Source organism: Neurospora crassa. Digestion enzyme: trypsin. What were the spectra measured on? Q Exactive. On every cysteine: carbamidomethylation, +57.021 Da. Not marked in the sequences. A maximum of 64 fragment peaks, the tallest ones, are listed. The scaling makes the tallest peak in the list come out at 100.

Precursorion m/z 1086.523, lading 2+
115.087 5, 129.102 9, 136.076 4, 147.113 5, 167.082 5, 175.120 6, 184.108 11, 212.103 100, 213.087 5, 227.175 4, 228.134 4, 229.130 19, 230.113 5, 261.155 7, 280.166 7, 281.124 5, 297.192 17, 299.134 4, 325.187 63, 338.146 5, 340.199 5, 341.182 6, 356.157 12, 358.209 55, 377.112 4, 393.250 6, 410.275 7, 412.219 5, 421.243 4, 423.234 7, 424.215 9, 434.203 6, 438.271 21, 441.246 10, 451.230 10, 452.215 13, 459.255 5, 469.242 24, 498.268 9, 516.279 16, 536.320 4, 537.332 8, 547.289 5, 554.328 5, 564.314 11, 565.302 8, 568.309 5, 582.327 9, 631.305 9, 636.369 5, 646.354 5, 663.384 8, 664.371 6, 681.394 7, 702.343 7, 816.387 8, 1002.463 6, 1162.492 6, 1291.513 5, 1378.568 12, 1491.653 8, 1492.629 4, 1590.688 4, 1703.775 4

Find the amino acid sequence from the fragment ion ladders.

Neutral mass 2171.031 Da (precursor m/z 1086.523, 2+).

y ions, from the C-terminus, starting at water plus a proton (19.018):
y1 147.113: +128.095 = K
y2 261.155: +114.042 = N
y3 358.209: +97.054 = P
y4 459.255: +101.046 = T
y5 516.279: +57.024 = G
y6 631.305: +115.026 = D
y7 702.343: +71.038 = A
y8 816.387: +114.044 = N
y9 1002.463: +186.076 = W
y10 1162.492: +160.029 = C(+57.02)
y12 1378.568: +216.076 = a mass that would fit D + T, or E + S
y13 1491.653: +113.085 = L/I
How far from the last y ion to MH+? 680.39 = unidentified residues

The b series goes from the N-terminus, and its starting value is a proton (1.007):
b 356.157: +355.150 = unidentified residues
b 469.242: +113.085 = L/I
b 582.327: +113.085 = L/I
b 681.394: +99.067 = V

Result: {355.150}LLVL{216.076}CWNADGTPNK, incomplete where a mass is shown. L is written for L/I.

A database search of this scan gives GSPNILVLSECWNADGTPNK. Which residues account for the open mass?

- GSPN: calculated 355.149, observed 355.150
- SE: calculated 216.075, observed 216.076
Whole peptide: calculated 2171.032 Da, measured 2171.031.

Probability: 0.99
Marked peaks: 147.113 = y1; 261.155 = y2; 358.209 = y3; 459.255 = y4; 516.279 = y5; 631.305 = y6; 702.343 = y7; 816.387 = y8; 1002.463 = y9; 1162.492 = y10; 1378.568 = y12; 1491.653 = y13; 356.157 = b4; 469.242 = b5; 582.327 = b6; 681.394 = b7; 129.102 = y1-H2O; 340.199 = y3-H2O; 341.182 = y3-NH3; 441.246 = y4-H2O; 498.268 = y5-H2O; 338.146 = b4-H2O; 451.230 = b5-H2O; 452.215 = b5-NH3; 564.314 = b6-H2O; 565.302 = b6-NH3; 663.384 = b7-H2O; 664.371 = b7-NH3; 554.328 = a6; 184.108 = PN-CO internal; 212.103 = PN internal; 227.175 = IL internal; 228.134 = NI internal; 281.124 = SPN-H2O internal; 299.134 = SPN internal; 325.187 = PNI internal; 377.112 = SEC internal; 412.219 = SPNI internal; 438.271 = PNIL internal